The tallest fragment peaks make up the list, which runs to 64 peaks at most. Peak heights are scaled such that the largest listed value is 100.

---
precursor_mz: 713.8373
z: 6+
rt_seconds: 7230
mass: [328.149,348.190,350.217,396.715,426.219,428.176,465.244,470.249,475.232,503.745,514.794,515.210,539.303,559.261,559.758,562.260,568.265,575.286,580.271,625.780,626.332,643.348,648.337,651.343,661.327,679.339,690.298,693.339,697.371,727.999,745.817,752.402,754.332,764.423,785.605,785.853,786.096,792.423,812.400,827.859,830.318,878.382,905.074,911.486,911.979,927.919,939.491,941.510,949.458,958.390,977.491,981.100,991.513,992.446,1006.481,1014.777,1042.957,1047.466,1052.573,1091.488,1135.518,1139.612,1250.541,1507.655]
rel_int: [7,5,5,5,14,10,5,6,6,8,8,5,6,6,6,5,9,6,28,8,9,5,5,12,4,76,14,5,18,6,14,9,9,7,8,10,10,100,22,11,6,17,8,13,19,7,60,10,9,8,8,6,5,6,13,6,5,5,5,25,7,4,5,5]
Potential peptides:
- HLVDDVLFISPTNDGSEEKPTEVTFQEDEGHDASLHNR - 99%
Modified residues: none
Elemental formula: C183H277N51O68
Precursor error: +0.4 ppm
Matched intensity: 80%
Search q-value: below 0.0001
Protein match: High-affinity nicotinic acid transporter (TNA1, P53322)
Location: 12-49
Protein's organism: Saccharomyces cerevisiae
Neutral mass: 4276.980 Da
Residues the ladder does not order: H1-V3, N13-K19, H36-R38
Peak assignments: int. PTE = 328.149, int. FIS = 348.190, b3+ = 350.217, b7++ = 396.715, y3+ = 426.219, int. PTND = 428.176, b4+ = 465.244, b8++ = 470.249, y8++ = 475.232, y9++ = 503.745, y4+ = 539.303, y10-H2O++ = 559.261, y10-NH3++ = 559.758, b5-H2O+ = 562.260, y10++ = 568.265, b5+ = 580.271, y11++ = 625.780, y5+ = 626.332, a6+ = 651.343, b6-H2O+ = 661.327, b6+ = 679.339, y12++ = 690.298, y6+ = 697.371, y19+++ = 727.999, y13-NH3++ = 745.817, y13++ = 754.332, a7+ = 764.423, b7+ = 792.423, y7+ = 812.400, y14++ = 827.859, y15++ = 878.382, y16++ = 927.919, b8+ = 939.491, y8+ = 949.458, y26+++ = 981.100, y17++ = 992.446, y9+ = 1006.481, y27+++ = 1014.777, y18++ = 1042.957, b9+ = 1052.573, y19++ = 1091.488, y10+ = 1135.518, b10+ = 1139.612, y11+ = 1250.541, y13+ = 1507.655

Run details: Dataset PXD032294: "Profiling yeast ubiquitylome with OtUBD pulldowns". The sample originates from Saccharomyces cerevisiae. The sample: material: whole cell lysate, affinity pulldown eluate; medium: YPD; time: mid-exponential phase. Cleaved with trypsin. MS used: Q Exactive.